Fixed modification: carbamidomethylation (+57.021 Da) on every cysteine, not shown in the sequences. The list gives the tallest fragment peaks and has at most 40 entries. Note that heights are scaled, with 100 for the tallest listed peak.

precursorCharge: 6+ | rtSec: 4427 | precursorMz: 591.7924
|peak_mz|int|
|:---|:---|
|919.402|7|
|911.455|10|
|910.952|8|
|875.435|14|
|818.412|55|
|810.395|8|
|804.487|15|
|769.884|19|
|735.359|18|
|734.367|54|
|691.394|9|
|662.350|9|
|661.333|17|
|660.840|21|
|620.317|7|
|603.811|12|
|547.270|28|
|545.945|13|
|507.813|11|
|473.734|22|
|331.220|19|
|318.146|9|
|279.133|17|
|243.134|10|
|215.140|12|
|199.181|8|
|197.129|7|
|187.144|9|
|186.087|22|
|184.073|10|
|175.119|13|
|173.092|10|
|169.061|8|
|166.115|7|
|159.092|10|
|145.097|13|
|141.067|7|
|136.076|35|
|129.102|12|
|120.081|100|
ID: ATYATSDFTLLELNNAANPAFNLFWAGWDRR
Probability: 0.90
Mods: none
Elemental formula: C163H233N43O47
Bonds covered: 12 of 30
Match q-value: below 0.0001
Measured neutral mass: 3544.711 Da
Residues whose order the peaks leave open: A1-T2, Y3-A16, W25-D29
Annotated peaks: 120.081 -> imm(F) | 136.076 -> imm(Y) | 145.097 -> a_2 | 159.092 -> imm(W) | 166.115 -> y_2²⁺ | 173.092 -> b_2 | 175.119 -> y_1 | 186.087 -> NA internal | 187.144 -> TL-CO internal | 197.129 -> TL-H2O internal | 215.140 -> TL internal | 243.134 -> LE internal | 318.146 -> b_3-H2O | 331.220 -> y_2 | 473.734 -> y_7²⁺ | 545.945 -> y_13³⁺ | 547.270 -> y_8²⁺ | 603.811 -> y_9²⁺ | 660.840 -> y_10²⁺ | 734.367 -> y_11²⁺ | 769.884 -> y_12²⁺ | 818.412 -> y_13²⁺ | 875.435 -> y_14²⁺ | 910.952 -> y_15²⁺ | 911.455 -> y_15²⁺ iso1

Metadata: Organisms in this study: Homo sapiens and Mus musculus. Mouse cerebellum lysed in 8 M urea, in-solution trypsin digestion, label-free nLC-ESI-MS/MS on Orbitrap Exploris 480; sacsin immunoprecipitation eluates from differentiated SH-SY5Y cells analysed on Q Exactive HF. Sample details: strain: C57BL/6; material: cerebellum; genotype: wild type; extract: whole tissue lysate (8 M urea); method: Orbitrap Exploris 480. For digestion, trypsin was used. Spectra were acquired by HCD fragmentation.